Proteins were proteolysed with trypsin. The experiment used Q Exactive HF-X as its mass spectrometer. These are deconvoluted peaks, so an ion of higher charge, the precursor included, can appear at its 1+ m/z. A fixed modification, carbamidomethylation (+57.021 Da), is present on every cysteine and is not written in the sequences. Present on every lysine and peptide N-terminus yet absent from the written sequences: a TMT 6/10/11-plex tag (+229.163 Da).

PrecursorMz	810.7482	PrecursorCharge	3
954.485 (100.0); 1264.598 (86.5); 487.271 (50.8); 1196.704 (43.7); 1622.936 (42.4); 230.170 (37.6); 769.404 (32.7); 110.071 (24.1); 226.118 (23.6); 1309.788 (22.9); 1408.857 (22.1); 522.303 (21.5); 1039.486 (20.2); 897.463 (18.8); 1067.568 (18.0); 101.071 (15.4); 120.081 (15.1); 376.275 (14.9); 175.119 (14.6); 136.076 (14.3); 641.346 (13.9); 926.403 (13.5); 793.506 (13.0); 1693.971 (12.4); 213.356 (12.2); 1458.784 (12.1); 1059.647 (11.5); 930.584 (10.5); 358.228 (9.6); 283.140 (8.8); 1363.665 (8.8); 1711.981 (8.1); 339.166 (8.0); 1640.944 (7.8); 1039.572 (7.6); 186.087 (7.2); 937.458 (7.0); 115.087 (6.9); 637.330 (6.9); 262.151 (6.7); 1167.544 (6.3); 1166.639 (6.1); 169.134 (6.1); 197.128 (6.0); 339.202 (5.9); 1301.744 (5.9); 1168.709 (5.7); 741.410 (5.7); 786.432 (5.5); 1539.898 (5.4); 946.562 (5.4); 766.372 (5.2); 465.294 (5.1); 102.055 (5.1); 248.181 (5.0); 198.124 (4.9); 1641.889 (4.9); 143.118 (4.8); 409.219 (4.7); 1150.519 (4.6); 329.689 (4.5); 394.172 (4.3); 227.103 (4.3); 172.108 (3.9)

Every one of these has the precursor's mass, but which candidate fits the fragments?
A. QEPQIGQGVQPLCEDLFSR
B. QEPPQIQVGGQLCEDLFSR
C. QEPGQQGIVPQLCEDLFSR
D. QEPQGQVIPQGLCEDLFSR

C, peptide QEPGQQGIVPQLCEDLFSR. Totals of matched b and y ions: 14 for A, 11 for B, 19 for C and 12 for D.

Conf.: 99%
Explained peaks: 101.07 Q immonium | 102.06 E immonium | 120.08 F immonium | 169.13 internal VP-CO | 175.12 y1 | 186.09 internal GQ | 197.13 internal VP | 198.12 internal PQ-CO | 226.12 internal PQ | 227.10 internal EP | 230.17 whole tag | 262.15 y2 | 283.14 internal PGQ | 339.20 internal PQL | 358.23 b1 | 409.22 y3 | 487.27 b2 | 522.30 y4 | 637.33 y5 | 641.35 b4 | 741.41 a5 | 766.37 y6 | 769.40 b5 | 897.46 b6 | 926.40 y7 | 937.46 b7-NH3 | 954.49 b7 | 1039.49 y8 | 1039.57 a8 | 1067.57 b8 | 1150.52 y9-NH3 | 1166.64 b9 | 1167.54 y9 | 1264.60 y10 | 1363.67 y11